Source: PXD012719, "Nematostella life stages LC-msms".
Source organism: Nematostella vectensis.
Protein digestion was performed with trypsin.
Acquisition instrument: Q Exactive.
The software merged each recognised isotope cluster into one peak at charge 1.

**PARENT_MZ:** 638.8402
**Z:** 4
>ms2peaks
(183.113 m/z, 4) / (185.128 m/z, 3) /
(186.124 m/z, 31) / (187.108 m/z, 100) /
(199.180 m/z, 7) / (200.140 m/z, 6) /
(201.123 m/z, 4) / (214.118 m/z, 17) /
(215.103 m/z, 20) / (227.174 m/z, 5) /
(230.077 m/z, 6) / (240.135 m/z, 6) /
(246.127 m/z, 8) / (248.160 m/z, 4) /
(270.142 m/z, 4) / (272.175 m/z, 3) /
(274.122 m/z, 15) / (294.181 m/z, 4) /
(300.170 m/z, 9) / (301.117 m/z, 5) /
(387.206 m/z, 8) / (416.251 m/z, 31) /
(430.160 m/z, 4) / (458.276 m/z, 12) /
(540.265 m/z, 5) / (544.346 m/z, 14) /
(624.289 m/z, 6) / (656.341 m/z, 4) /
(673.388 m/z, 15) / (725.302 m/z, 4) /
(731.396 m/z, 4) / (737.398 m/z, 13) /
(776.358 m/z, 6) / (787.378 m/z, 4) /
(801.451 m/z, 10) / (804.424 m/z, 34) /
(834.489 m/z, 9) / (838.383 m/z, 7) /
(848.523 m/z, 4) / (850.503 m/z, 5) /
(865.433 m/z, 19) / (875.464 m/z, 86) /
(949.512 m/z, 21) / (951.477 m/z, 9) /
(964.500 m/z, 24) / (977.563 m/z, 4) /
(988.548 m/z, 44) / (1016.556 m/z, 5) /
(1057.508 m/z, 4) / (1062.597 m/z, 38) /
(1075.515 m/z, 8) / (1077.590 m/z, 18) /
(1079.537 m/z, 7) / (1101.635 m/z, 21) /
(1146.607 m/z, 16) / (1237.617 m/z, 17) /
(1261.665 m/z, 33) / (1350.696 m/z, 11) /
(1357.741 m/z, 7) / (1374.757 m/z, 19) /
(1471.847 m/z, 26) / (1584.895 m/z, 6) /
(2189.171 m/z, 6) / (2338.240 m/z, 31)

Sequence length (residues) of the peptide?
The peptide is 22 residues long.

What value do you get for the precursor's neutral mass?
2551.332 Da, the result of (m/z minus 1.00728) times 4.

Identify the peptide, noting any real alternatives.
DVMQNHLLQVLC(+57.02)LIAMEKPATK (confidence 99%)

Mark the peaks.
mz,ion
248.16,y2+
416.25,y4+
544.35,y5+
673.39,y6+
804.42,y7+
875.46,y8+
988.55,y9+
1101.64,y10+
1261.67,y11+
1374.76,y12+
801.45,y14++
2338.24,y20+
215.10,b2+
725.30,b6+
838.38,b7+
951.48,b8+
1079.54,b9+
540.27,b9++
2189.17,y19-H2O+
187.11,a2+
185.13,internal IA
199.18,internal LL-CO
227.17,internal LL
246.13,internal LC(+57.02)-CO
270.14,internal PAT
274.12,internal LC(+57.02)
387.21,internal LC(+57.02)L

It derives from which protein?
Glucose-6-phosphate 1-dehydrogenase (NEMVEDRAFT_v1g246951, A7SRK6), residues 191 to 212.

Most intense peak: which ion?
Ion a2+ is the peak at m/z 187.108: the first 2 residues (DV), charge 1+, minus CO.

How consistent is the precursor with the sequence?
The m/z calculates to 638.8404, so the error is -0.3 ppm.

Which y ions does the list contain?
y2, y4, y5, y6, y7, y8, y9, y10, y11, y12, y14 and y20.